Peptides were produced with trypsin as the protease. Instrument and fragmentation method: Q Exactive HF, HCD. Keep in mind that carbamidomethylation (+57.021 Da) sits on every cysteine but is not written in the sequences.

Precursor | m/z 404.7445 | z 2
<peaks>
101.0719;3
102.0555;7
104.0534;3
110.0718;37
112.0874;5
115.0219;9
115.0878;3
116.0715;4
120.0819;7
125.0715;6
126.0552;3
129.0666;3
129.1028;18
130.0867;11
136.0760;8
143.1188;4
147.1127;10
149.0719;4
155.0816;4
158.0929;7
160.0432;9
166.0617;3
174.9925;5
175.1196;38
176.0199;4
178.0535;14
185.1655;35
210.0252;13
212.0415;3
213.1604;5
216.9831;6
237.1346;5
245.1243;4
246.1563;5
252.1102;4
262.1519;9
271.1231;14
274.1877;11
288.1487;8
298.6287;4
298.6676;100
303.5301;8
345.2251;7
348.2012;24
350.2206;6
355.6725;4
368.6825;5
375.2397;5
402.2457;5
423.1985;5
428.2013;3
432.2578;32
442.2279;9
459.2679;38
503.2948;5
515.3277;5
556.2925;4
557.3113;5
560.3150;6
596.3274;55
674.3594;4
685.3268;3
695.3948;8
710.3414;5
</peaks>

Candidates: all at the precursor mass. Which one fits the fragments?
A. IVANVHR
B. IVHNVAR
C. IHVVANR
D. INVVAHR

B, that is, IVHNVAR. Matched b and y ions by option: 6 for A, 10 for B, 5 for C and 3 for D.

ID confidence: almost certain, 99%
Ions assigned: y5++ (298.6676), y5 (596.3274), y1 (175.1196), y4 (459.2679), immonium H (110.0718), a2 (185.1655), y6++ (348.2012), y6 (695.3948), y3 (345.2251), y1-NH3 (158.0929), b3 (350.2206), internal-VH (237.1346), immonium R-NH3 (112.0874), y2 (246.1563), b2 (213.1604), internal-HN (252.1102)